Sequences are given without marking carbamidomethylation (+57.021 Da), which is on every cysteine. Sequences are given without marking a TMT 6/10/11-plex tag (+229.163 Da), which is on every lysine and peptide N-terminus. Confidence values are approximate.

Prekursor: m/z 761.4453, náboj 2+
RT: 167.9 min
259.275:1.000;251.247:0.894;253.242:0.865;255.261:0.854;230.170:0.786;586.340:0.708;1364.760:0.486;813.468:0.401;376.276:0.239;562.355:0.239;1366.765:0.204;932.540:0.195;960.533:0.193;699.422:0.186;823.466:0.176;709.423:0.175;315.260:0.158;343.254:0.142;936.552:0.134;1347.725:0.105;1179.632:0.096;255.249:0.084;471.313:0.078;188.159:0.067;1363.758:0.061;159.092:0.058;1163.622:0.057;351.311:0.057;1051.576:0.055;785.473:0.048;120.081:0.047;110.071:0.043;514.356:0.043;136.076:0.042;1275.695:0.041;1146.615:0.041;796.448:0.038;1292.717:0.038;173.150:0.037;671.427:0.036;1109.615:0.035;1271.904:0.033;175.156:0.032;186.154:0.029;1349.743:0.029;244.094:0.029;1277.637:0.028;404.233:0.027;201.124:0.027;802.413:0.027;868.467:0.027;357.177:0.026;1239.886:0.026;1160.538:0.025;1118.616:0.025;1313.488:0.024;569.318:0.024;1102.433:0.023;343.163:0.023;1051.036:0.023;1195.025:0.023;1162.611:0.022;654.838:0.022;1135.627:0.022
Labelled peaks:
- F immonium, 120.081
- W immonium, 159.092
- intact tag, 230.170
- a1+, 315.260
- int(DIN), 343.163
- b1+, 343.254
- int(QDI), 357.177
- y1+, 376.276
- b2+, 471.313
- y2+, 562.355
- b3-NH3+, 569.318
- b3+, 586.340
- a4+, 671.427
- b4+, 699.422
- y3+, 709.423
- a5+, 785.473
- b5-NH3+, 796.448
- b5+, 813.468
- y4+, 823.466
- a6+, 932.540
- y5+, 936.552
- b6+, 960.533
- y6+, 1051.576
- a7+, 1118.616
- b7+, 1146.615
- y7-NH3+, 1162.611
- y7+, 1179.632
First choice: LQDINFWK
Conf.: 99%
PTMs: only the fixed ones; Monoisotopic mass: 1520.8757 Da; Share of listed intensity explained: 44%; Backbone bonds with an ion: 7 of 7; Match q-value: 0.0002; Protein match: Tektin (MGAL_10B089700, A0A8B6FPY5)

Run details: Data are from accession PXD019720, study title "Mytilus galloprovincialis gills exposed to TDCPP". Origin (species): Mytilus galloprovincialis. Sample details: run type: fraction series; material: gills; mixed conditions: control, solvent control (acetone) and TDCPP 10 µg/L at 7 and 28 days; extract: high pH reversed-phase peptide fraction; fraction: fraction 7. Proteins were proteolysed with trypsin. The mass spectrometer used for acquisition was LTQ Orbitrap Elite.